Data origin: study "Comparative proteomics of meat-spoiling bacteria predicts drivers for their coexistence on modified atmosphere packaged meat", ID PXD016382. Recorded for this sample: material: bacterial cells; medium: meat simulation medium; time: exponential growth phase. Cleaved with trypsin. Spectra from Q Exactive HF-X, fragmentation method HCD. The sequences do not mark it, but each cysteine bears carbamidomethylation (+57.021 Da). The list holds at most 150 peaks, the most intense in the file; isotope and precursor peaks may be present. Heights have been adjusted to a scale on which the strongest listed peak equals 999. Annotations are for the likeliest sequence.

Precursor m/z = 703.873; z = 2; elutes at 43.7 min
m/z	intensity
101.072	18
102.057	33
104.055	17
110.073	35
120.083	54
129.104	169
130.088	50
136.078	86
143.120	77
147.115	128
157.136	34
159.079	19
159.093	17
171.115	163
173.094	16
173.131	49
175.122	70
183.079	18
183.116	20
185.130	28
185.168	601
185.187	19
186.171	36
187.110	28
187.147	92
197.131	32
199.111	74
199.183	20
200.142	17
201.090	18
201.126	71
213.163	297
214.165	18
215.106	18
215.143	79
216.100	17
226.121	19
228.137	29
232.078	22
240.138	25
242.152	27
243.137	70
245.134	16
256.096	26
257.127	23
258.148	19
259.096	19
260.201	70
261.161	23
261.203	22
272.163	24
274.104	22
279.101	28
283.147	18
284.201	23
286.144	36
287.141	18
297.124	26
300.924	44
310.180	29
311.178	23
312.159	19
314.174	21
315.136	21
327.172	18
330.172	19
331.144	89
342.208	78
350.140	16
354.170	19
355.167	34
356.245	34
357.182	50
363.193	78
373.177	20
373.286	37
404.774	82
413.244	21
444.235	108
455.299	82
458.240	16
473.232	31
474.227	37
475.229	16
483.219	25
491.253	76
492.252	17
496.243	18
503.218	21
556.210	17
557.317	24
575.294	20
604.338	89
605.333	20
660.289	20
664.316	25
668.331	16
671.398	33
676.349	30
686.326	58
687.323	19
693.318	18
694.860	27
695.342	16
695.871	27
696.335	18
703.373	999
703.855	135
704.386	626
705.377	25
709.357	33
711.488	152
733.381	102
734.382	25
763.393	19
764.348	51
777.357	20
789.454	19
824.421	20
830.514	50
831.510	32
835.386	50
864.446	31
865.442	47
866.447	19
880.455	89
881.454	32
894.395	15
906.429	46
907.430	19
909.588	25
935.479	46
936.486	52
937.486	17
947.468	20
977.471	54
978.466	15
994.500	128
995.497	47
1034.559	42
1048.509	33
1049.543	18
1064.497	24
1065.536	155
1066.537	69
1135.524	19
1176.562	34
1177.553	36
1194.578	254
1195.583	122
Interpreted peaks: 101.07 (Q immonium); 102.06 (E immonium); 120.08 (F immonium); 129.10 (y1-H2O); 130.09 (y1-NH3); 147.12 (y1); 173.09 (internal EA-CO); 183.08 (internal EA-H2O); 185.17 (a2); 186.17 (a2 M+1); 201.09 (internal EA); 213.16 (b2); 214.17 (b2 M+1); 215.14 (internal IE-CO); 216.10 (internal QS); 242.15 (internal IQ); 243.14 (internal IE); 258.15 (y2-H2O); 297.12 (internal EAN-H2O); 314.17 (internal IEA); 315.14 (internal EAN); 342.21 (b3); 363.19 (y3); 413.24 (b4); 474.23 (y4-NH3); 475.23 (y4-NH3 M+1); 491.25 (y4); 492.25 (y4 M+1); 604.34 (y5); 694.86 (prec-H2O++); 733.38 (y6); 734.38 (y6 M+1); 880.46 (y7); 881.45 (y7 M+1); 977.47 (y8-NH3); 978.47 (y8-NH3 M+1); 994.50 (y8); 995.50 (y8 M+1); 1048.51 (y9-NH3); 1065.54 (y9); 1066.54 (y9 M+1); 1176.56 (y10-H2O); 1177.55 (y10-NH3); 1194.58 (y10); 1195.58 (y10 M+1)
Candidates: {"VIEANFEIQSEK": "almost certain, 99%"}
Explained intensity: 39%
Bonds covered: 9 of 11
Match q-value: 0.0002
Species: Brochothrix thermosphacta
Neutral mass: 1405.731 Da